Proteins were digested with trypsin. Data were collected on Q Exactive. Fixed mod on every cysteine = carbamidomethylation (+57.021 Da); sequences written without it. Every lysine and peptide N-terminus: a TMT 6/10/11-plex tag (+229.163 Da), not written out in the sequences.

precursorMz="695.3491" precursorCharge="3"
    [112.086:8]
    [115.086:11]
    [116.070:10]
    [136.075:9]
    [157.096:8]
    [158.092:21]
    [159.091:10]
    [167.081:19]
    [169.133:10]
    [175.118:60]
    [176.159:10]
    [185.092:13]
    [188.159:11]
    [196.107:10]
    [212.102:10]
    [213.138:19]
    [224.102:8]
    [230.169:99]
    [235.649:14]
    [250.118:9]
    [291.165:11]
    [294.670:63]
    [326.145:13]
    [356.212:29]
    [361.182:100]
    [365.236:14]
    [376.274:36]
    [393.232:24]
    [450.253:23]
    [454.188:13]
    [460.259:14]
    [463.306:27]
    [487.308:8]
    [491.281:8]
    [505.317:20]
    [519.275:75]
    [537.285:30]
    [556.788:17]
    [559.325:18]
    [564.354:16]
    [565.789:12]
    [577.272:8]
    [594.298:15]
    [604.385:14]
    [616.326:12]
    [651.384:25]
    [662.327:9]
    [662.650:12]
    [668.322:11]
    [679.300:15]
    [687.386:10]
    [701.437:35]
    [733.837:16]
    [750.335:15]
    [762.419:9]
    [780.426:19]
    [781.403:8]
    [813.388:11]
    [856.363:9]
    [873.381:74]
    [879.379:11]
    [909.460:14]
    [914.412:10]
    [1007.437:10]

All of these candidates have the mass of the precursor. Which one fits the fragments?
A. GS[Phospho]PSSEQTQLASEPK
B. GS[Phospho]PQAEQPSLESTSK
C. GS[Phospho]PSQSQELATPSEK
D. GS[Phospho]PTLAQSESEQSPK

B, peptide GS[Phospho]PQAEQPSLESTSK.

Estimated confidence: almost certain, 99%
Fragment matches:
230.169 intact tag
356.212 b2-H3PO4
376.274 y1
454.188 b2
463.306 y2
564.354 y3
651.384 y4
679.300 b4
750.335 b5
762.419 y5-H2O
780.426 y5
781.403 b6-H3PO4
879.379 b6
909.460 b7-H3PO4
1007.437 b7